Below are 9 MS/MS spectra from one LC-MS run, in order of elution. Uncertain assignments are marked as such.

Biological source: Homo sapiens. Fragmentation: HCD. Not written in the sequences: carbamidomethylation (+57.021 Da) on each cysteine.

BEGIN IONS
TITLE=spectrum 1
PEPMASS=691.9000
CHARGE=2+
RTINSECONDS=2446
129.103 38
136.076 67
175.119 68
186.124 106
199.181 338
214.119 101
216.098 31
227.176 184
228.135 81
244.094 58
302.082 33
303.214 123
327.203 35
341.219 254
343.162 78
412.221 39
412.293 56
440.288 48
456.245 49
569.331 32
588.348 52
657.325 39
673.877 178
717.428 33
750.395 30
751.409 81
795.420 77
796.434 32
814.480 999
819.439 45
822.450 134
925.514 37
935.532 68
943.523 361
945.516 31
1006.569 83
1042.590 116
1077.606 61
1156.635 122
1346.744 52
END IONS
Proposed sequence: LLNVEPSGATLIR (fairly high)
Modified residues: none
Calculated mass: 1381.7929 Da
What each peak is:
m/z 175.12: y1
m/z 717.43: y7
m/z 814.48: y8
m/z 943.52: y9
m/z 1042.59: y10
m/z 1156.64: y11
m/z 227.18: b2
m/z 341.22: b3
m/z 440.29: b4
m/z 569.33: b5
m/z 925.51: y9-H2O
m/z 199.18: a2
m/z 412.29: a4
m/z 186.12: int(NV-CO)
m/z 214.12: int(NV)
m/z 216.10: int(SGA)
m/z 228.14: int(LN)
m/z 327.20: int(LNV)
m/z 343.16: int(NVE)
m/z 456.25: int(LNVE)

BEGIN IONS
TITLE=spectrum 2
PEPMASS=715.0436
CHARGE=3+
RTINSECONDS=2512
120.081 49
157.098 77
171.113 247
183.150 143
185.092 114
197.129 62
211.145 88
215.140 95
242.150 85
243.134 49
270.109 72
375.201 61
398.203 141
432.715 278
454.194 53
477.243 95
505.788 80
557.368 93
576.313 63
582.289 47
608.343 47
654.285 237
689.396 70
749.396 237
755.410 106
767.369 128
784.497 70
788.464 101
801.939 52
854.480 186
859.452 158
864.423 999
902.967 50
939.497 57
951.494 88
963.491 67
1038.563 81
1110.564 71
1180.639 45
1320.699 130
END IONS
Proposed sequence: LGAPSPGDKPIFVPLSNYRD (high)
Modified residues: none
Calculated mass: 2142.1110 Da
What each peak is:
m/z 654.29: y5
m/z 767.37: y6
m/z 864.42: y7
m/z 432.72: y7²⁺
m/z 963.49: y8
m/z 1110.56: y9
m/z 1320.70: y11
m/z 859.45: y15²⁺
m/z 902.97: y16²⁺
m/z 951.49: y17²⁺
m/z 171.11: b2
m/z 242.15: b3
m/z 1180.64: b12
m/z 157.10: int(PS-CO)
m/z 183.15: int(PI-CO)
m/z 185.09: int(PS)
m/z 197.13: int(VP)
m/z 211.15: int(PI)
m/z 270.11: int(PGD)
m/z 398.20: int(PGDK)
m/z 454.19: int(PSPGD)
m/z 582.29: int(PSPGDK)
m/z 608.34: int(PGDKPI)
m/z 120.08: imm(F)

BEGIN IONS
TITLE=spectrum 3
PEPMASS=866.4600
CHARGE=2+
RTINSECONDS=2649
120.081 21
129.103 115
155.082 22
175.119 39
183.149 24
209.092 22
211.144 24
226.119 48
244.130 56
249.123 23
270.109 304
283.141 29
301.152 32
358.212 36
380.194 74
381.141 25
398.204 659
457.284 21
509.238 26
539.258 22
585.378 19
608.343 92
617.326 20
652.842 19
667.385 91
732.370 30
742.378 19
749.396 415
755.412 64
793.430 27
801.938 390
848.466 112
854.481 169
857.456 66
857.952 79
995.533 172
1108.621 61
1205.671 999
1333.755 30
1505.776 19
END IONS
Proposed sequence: (ac)-SPGDKPIFVPLSNYR (high)
Modified residues: acetylation on the N-terminus
Calculated mass: 1730.8992 Da
What each peak is:
m/z 175.12: y1
m/z 539.26: y4
m/z 749.40: y6
m/z 848.47: y7
m/z 995.53: y8
m/z 1108.62: y9
m/z 1205.67: y10
m/z 1333.76: y11
m/z 667.39: y11²⁺
m/z 801.94: y14²⁺
m/z 732.37: y6-NH3
m/z 793.43: y14-NH3²⁺
m/z 209.09: b2-H2O
m/z 381.14: b4-H2O
m/z 509.24: b5-H2O
m/z 857.46: precursor-H2O²⁺
m/z 857.95: precursor-NH3²⁺
m/z 155.08: int(PG)
m/z 183.15: int(PI-CO)
m/z 211.14: int(PI)
m/z 244.13: int(DK)
m/z 270.11: int(PGD)
m/z 301.15: int(GDK)
m/z 358.21: int(PIF)
m/z 398.20: int(PGDK)
m/z 457.28: int(PIFV)
m/z 608.34: int(PGDKPI)
m/z 120.08: imm(F)

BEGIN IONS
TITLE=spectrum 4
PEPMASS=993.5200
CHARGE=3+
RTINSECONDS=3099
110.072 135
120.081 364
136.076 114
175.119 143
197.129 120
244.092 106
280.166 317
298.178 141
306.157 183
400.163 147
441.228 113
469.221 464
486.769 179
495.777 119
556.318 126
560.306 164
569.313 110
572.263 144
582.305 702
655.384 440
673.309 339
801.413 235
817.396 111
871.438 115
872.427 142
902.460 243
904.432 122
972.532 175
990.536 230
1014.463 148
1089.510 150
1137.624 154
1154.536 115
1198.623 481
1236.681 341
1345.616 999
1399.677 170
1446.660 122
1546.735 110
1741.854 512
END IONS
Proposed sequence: PAHYIPPLTFVPVTVPAYWQIHM(ox)ER (fairly high)
Modified residues: oxidation on M23
Calculated mass: 2977.5313 Da
What each peak is:
m/z 175.12: y1
m/z 1546.74: y12
m/z 306.16: b3
m/z 469.22: b4
m/z 582.31: b5
m/z 990.54: b9
m/z 495.78: b9²⁺
m/z 1137.62: b10
m/z 569.31: b10²⁺
m/z 1236.68: b11
m/z 972.53: b9-H2O
m/z 486.77: b9-H2O²⁺
m/z 560.31: b10-H2O²⁺
m/z 441.23: a4
m/z 280.17: int(PVT-H2O)
m/z 298.18: int(PVT)
m/z 556.32: int(PPLTF)
m/z 655.38: int(PPLTFV)
m/z 110.07: imm(H)
m/z 120.08: imm(F)
m/z 136.08: imm(Y)

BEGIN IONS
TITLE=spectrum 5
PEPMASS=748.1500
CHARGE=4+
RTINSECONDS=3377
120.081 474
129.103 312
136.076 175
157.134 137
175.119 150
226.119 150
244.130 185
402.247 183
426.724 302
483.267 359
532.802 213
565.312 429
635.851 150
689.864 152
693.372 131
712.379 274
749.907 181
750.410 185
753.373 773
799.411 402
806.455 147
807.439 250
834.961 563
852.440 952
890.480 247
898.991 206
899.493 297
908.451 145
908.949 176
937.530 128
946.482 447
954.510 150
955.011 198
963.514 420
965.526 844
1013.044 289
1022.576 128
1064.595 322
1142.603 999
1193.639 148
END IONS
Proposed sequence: GVRPPMDVLVEQGLLDKPVFSFYLNR (fairly high)
Modified residues: none
Calculated mass: 2988.5895 Da
What each peak is:
m/z 175.12: y1
m/z 402.25: y3
m/z 565.31: y4
m/z 712.38: y5
m/z 799.41: y6
m/z 946.48: y7
m/z 1142.60: y9
m/z 635.85: y10²⁺
m/z 693.37: y11²⁺
m/z 749.91: y12²⁺
m/z 806.46: y13²⁺
m/z 834.96: y14²⁺
m/z 898.99: y15²⁺
m/z 963.51: y16²⁺
m/z 1013.04: y17²⁺
m/z 753.37: b7
m/z 852.44: b8
m/z 426.72: b8²⁺
m/z 965.53: b9
m/z 483.27: b9²⁺
m/z 1064.60: b10
m/z 532.80: b10²⁺
m/z 1193.64: b11
m/z 689.86: b13²⁺
m/z 1022.58: b19²⁺
m/z 890.48: y15-NH3²⁺
m/z 954.51: y16-H2O²⁺
m/z 129.10: a2
m/z 937.53: a9
m/z 244.13: int(DK)
m/z 120.08: imm(F)
m/z 136.08: imm(Y)
m/z 750.41: y12²⁺ 13C
m/z 899.49: y15²⁺ 13C
m/z 955.01: y16-H2O²⁺ 13C

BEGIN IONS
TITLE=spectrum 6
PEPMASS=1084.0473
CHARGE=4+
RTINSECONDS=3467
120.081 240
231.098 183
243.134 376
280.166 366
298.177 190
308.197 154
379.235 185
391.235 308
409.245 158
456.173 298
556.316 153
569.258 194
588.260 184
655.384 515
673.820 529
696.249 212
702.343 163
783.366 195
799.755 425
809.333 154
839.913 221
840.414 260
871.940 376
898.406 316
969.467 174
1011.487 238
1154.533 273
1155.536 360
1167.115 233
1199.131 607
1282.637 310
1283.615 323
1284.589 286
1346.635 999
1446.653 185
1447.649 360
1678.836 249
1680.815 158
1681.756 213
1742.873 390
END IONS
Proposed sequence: EEPDGGELVLGGSDPAHYIPPLTFVPVTVPAYWQIHM(ox)ER (low)
What each peak is:
m/z 588.26: y4
m/z 1346.64: y10
m/z 673.82: y10²⁺
m/z 1742.87: y14
m/z 871.94: y14²⁺
m/z 1199.13: y20²⁺
m/z 799.76: y20³⁺
m/z 1282.64: y10-CH4SO
m/z 696.25: b7-H2O
m/z 809.33: b8-H2O
m/z 231.10: a2
m/z 280.17: int(PVT-H2O)
m/z 298.18: int(PVT)
m/z 308.20: int(IPP)
m/z 409.25: int(PPLT)
m/z 456.17: int(PDGGE)
m/z 556.32: int(PPLTF)
m/z 569.26: int(PDGGEL)
m/z 655.38: int(PPLTFV)
m/z 120.08: imm(F)

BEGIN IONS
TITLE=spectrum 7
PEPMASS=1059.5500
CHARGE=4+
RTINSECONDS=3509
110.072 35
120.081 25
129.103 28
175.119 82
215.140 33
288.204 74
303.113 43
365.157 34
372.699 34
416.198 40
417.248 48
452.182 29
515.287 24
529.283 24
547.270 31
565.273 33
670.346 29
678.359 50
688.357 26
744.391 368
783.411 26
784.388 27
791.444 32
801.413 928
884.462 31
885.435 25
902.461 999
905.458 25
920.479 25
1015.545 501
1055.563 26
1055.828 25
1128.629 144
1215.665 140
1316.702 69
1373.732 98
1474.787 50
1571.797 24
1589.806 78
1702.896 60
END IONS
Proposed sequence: (ac)-QIHMERVKVGPGLTLCAKGCAAILDTGTSLITGPTEEIR (fairly high)
Modified residues: acetylation on the N-terminus
Calculated mass: 4234.1912 Da
What each peak is:
m/z 175.12: y1
m/z 288.20: y2
m/z 417.25: y3
m/z 744.39: y6
m/z 372.70: y6²⁺
m/z 801.41: y7
m/z 902.46: y8
m/z 1015.55: y9
m/z 1128.63: y10
m/z 1215.67: y11
m/z 1316.70: y12
m/z 1373.73: y13
m/z 1474.79: y14
m/z 1589.81: y15
m/z 1702.90: y16
m/z 784.39: y7-NH3
m/z 885.44: y8-NH3
m/z 678.36: y13-H2O²⁺
m/z 1571.80: y15-H2O
m/z 215.14: int(LT)
m/z 303.11: int(CAA)
m/z 416.20: int(CAAI)
m/z 110.07: imm(H)

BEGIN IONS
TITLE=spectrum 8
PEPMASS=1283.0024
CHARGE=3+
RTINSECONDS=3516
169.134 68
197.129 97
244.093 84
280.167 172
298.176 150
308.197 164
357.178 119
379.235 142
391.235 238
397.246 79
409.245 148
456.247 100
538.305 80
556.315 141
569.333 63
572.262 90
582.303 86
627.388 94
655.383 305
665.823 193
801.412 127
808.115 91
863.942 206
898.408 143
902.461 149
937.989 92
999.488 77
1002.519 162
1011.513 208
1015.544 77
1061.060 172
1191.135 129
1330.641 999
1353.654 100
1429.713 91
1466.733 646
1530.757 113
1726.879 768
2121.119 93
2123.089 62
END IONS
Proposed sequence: GGELVLGGSDPAHYIPPLTFVPVTVPAYWQIHMER (fairly high)
Modified residues: none
Calculated mass: 3845.9603 Da
What each peak is:
m/z 572.26: y4
m/z 999.49: y7
m/z 1330.64: y10
m/z 665.82: y10²⁺
m/z 1429.71: y11
m/z 1530.76: y12
m/z 1726.88: y14
m/z 863.94: y14²⁺
m/z 1191.14: y20²⁺
m/z 244.09: b3
m/z 357.18: b4
m/z 456.25: b5
m/z 569.33: b6
m/z 1353.65: b14
m/z 1466.73: b15
m/z 937.99: b19²⁺
m/z 1011.51: b20²⁺
m/z 2121.12: b21
m/z 1061.06: b21²⁺
m/z 1002.52: b20-H2O²⁺
m/z 169.13: int(VP-CO)
m/z 197.13: int(VP)
m/z 280.17: int(PVT-H2O)
m/z 298.18: int(PVT)
m/z 308.20: int(IPP)
m/z 397.25: int(VPVT)
m/z 409.25: int(PPLT)
m/z 556.32: int(PPLTF)
m/z 582.30: int(PAHYI)
m/z 655.38: int(PPLTFV)

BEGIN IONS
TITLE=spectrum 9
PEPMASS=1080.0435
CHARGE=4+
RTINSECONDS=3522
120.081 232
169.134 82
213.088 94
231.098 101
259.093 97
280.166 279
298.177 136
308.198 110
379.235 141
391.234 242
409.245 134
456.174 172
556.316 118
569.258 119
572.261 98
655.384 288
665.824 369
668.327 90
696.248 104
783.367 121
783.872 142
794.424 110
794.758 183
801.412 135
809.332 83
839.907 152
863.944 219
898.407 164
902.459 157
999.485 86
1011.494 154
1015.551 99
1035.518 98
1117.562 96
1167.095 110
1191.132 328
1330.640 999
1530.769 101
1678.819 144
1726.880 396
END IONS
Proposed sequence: EEPDGGELVLGGSDPAHYIPPLTFVPVTVPAYWQIHMER (low)
What each peak is:
m/z 572.26: y4
m/z 999.49: y7
m/z 1330.64: y10
m/z 665.82: y10²⁺
m/z 1530.77: y12
m/z 1726.88: y14
m/z 863.94: y14²⁺
m/z 1191.13: y20²⁺
m/z 794.42: y20³⁺
m/z 259.09: b2
m/z 668.33: y5-NH3
m/z 696.25: b7-H2O
m/z 809.33: b8-H2O
m/z 231.10: a2
m/z 213.09: int(PD)
m/z 280.17: int(PVT-H2O)
m/z 298.18: int(PVT)
m/z 308.20: int(IPP)
m/z 409.25: int(PPLT)
m/z 456.17: int(PDGGE)
m/z 556.32: int(PPLTF)
m/z 569.26: int(PDGGEL)
m/z 655.38: int(PPLTFV)
m/z 120.08: imm(F)
m/z 794.76: y20³⁺ 13C